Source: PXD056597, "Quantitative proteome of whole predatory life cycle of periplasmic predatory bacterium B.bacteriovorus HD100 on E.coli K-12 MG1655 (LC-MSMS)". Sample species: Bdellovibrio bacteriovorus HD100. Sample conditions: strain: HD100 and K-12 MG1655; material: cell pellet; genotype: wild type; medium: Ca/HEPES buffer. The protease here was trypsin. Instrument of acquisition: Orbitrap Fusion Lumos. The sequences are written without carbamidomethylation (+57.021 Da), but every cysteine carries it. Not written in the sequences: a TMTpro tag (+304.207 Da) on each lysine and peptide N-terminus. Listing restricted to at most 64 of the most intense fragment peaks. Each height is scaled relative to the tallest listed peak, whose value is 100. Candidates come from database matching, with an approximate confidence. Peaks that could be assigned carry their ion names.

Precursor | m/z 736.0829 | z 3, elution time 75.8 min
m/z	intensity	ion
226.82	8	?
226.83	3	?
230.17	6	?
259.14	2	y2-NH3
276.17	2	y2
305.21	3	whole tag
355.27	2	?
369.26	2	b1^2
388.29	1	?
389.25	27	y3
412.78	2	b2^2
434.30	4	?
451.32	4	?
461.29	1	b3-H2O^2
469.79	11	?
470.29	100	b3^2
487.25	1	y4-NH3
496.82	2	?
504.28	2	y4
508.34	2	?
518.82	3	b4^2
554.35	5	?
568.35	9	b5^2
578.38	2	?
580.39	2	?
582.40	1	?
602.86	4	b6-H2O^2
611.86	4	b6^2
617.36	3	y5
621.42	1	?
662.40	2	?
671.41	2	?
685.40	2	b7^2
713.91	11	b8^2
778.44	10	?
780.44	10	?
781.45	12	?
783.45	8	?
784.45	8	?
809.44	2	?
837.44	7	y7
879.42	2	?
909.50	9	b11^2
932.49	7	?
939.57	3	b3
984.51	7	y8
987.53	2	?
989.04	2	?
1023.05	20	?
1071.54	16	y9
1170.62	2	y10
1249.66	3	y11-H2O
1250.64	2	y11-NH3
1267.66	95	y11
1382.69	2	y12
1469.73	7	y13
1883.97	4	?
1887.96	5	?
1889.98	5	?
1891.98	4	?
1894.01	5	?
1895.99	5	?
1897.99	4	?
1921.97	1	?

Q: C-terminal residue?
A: Arginine (R).

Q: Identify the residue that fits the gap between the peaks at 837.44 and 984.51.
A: Here the gap is 147.07, a match for phenylalanine (F) with its residue mass of 147.07.

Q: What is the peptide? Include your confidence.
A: KSDPVSFGYLDLTR
Confidence: confident
Competing matches: -

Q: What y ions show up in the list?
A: y2, y3, y4, y5, y7, y8, y9, y10, y11, y12 and y13.

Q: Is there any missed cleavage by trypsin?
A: 1, after K1.

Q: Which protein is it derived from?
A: Cis/trans isomerase (cti, Q6MMH8), residues 782 to 795.

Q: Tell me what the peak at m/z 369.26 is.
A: The ion b1^2 accounts for m/z 369.26: the first residue (K), charge 2+.